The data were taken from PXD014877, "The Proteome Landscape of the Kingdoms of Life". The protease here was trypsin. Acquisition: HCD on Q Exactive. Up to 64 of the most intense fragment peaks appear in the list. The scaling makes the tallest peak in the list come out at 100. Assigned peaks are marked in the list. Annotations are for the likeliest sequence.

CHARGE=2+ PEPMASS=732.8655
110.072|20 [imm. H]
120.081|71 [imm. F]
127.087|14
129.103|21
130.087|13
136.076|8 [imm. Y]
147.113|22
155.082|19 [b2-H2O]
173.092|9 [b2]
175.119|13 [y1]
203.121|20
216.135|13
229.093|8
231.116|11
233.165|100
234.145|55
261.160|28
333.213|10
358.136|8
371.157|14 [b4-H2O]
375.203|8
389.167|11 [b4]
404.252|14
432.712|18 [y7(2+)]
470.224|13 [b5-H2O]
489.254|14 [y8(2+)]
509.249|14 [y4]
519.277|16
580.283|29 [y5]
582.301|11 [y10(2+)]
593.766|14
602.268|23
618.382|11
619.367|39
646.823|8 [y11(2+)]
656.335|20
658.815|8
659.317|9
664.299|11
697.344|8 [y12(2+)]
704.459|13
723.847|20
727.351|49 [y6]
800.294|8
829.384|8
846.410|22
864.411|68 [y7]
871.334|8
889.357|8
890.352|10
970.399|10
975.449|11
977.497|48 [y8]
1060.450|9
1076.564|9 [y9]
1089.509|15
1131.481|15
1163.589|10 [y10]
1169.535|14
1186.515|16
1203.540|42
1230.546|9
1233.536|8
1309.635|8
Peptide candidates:
#1 ATESVLHFAGYNR: 0.99
Chemical formula: C65H97N19O20
Calculated monoisotopic mass: 1463.7157 Da
Intensity explained: 38%
Cleavages seen: 10 of 12
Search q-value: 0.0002
Protein: Phosphatidylinositol 4-kinase alpha (PI4KA, A0A8V0ZYM1)
Protein positions: 1124-1136
Termini: one end was not made by the enzyme
Residues whose order the peaks leave open: G10-N12